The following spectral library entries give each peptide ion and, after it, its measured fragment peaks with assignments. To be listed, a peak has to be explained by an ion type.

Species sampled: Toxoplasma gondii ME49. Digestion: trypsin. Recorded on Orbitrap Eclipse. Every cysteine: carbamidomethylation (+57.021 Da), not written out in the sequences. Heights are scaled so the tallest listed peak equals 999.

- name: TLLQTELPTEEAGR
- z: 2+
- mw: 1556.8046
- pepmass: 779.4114
MZ        I         assignment
-----------------------------
101.071   71        imm Q
102.055   37        imm E
129.066   44        internal-AG
175.119   59        y1
183.149   87        internal-LP-CO
187.144   365       a2
197.129   31        b2-H2O
211.145   97        internal-LP
212.103   29        internal-QT-H2O
215.139   415       b2
225.124   30        internal-EL-H2O
230.113   40        internal-QT
231.099   37        internal-TE
242.150   167       internal-LQ
243.135   58        internal-EL
303.178   58        y3
310.213   46        b3-H2O
328.223   97        b3
340.187   109       internal-ELP
343.198   47        internal-LQT
380.186   31        y7++
432.223   52        y4
439.253   38        b4-NH3
540.299   37        b5-NH3
557.333   42        b5
606.796   88        y11-H2O++
662.312   40        y6
663.336   64        y12-H2O++
668.367   67        b6-H2O
741.350   44        y7-H2O
759.365   999       y7
854.441   30        y8-H2O
872.447   465       y8
1001.489  400       y9
1102.537  864       y10
1212.579  106       y11-H2O
1213.574  158       y11-NH3
1230.594  308       y11
1343.678  157       y12
Conf.: very high, 99%